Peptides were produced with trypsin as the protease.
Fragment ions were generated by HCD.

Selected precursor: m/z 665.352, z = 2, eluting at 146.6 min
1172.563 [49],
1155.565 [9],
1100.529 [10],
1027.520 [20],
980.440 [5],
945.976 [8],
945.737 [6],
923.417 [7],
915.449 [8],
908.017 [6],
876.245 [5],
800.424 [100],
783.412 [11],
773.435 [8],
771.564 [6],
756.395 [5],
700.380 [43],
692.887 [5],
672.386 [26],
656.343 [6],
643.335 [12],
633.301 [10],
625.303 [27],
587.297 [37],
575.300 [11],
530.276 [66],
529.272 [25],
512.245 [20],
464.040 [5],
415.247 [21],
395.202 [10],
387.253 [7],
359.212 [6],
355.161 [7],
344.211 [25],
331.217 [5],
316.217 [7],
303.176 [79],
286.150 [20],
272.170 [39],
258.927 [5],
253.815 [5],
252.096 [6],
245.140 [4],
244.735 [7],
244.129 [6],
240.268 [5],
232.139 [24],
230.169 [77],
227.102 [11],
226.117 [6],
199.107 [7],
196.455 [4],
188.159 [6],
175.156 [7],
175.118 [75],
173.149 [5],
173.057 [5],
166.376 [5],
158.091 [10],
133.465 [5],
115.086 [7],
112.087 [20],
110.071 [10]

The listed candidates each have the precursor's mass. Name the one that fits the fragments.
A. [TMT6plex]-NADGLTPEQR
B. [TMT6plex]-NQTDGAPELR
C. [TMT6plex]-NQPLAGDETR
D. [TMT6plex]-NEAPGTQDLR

(A)

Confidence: 99%
Ion assignments: 175.118: y1+ +R, 303.176: y2+ +Q, 529.272: y4+ +PE, 800.424: y7+ +GLT, 915.449: y8+ +D, 344.211: b1+ +[TMT6plex]-N, 415.247: b2+ +A, 530.276: b3+ +D, 587.297: b4+ +G, 700.380: b5+ +L, 1027.520: b8+ +TPE, 158.091: y1-NH3+, 286.150: y2-NH3+, 512.245: y4-NH3+, 783.412: b6-H2O+, 316.217: a1+, 387.253: a2+, 672.386: a5+, 656.343: prec-H2O++, 173.057: DG internal, 199.107: TP internal, 227.102: PE internal, 355.161: PEQ internal, 112.087: imm R-NH3, 230.169: whole tag